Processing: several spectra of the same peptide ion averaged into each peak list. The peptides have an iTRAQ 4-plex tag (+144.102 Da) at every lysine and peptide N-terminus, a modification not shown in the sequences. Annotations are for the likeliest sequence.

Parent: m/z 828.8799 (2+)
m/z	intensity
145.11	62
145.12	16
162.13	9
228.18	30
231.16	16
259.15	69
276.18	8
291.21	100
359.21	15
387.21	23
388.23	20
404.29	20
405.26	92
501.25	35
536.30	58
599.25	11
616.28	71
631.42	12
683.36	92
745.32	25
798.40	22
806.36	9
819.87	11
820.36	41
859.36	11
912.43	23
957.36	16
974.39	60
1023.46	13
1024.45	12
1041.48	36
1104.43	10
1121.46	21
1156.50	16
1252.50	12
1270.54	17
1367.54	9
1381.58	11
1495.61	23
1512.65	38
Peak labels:
y1 +K	291.21
y2 +N	405.26
y3 +M	536.30
y4 +F	683.36
y5 +D	798.40
y6 +N	912.43
y7 +E	1041.48
y8 +D	1156.50
y9 +N	1270.54
b1 +N	259.15
b2 +Q	387.21
b3 +N	501.25
b4 +D	616.28
b5 +E	745.32
b6 +N	859.36
b7 +D	974.39
b8 +F	1121.46
b9 +M	1252.50
y2-NH3	388.23
y7-H2O	1023.46
y7-NH3	1024.45
y10-NH3	1381.58
b4-NH3	599.25
b7-NH3	957.36
b8-NH3	1104.43
a1	231.16
a2	359.21
prec-H2O²⁺	819.87
prec-NH3²⁺	820.36
cleaved tag	145.11
Possible identities: {"NQNDENDFMNK": "99%"}
PTMs: only the fixed ones
Molecular formula: C62[13C]6H105N19[15N]2O25S
Monoisotopic mass: 1655.7453 Da
Matched intensity: 86%

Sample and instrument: The sample was prepared from Plasmodium falciparum. Ions fragmented via HCD.